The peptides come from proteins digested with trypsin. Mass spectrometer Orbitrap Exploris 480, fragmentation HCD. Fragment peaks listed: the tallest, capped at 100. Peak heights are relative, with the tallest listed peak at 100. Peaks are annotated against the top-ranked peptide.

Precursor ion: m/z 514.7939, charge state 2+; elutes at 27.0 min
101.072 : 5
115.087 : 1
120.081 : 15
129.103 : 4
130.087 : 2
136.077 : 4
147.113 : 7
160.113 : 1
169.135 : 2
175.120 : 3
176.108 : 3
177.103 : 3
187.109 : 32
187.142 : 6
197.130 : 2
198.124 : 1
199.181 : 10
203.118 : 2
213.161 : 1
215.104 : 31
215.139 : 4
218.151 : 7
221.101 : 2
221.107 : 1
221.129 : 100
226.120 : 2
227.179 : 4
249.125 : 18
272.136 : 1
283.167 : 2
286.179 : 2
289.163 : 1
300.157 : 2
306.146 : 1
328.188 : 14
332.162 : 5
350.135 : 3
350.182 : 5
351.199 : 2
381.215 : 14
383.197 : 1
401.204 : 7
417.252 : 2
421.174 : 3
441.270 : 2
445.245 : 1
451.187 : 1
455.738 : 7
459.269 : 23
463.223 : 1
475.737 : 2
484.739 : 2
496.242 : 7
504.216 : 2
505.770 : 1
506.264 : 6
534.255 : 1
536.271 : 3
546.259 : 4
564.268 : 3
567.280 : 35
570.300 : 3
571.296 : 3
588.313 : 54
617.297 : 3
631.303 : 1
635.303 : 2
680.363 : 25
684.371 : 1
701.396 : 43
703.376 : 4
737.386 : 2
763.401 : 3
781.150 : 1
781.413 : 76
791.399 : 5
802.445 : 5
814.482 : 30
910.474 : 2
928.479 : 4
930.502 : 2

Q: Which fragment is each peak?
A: y1 at 175.12 | a2 at 187.11 | b2 at 215.10 | y2-NH3 at 272.14 | y2 at 289.16 | int(IEG) at 300.16 | b3 at 328.19 | y6^2 at 351.20 | b4 at 441.27 | y4 at 459.27 | y5-H2O at 570.30 | y5 at 588.31 | y6-NH3 at 684.37 | y6 at 701.40 | y7 at 814.48

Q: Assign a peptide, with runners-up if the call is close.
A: DVLIEGLNR (confidence 99%)
Probably mixed in: TFTIADYAK, 2+, precursor 515.27. Ions: y1 at 147.11 | y2 at 218.15 | b2 at 249.13 | y3 at 381.22 | y4 at 496.24 | y5 at 567.28 | y6 at 680.36 | y7 at 781.41 | y8 at 928.48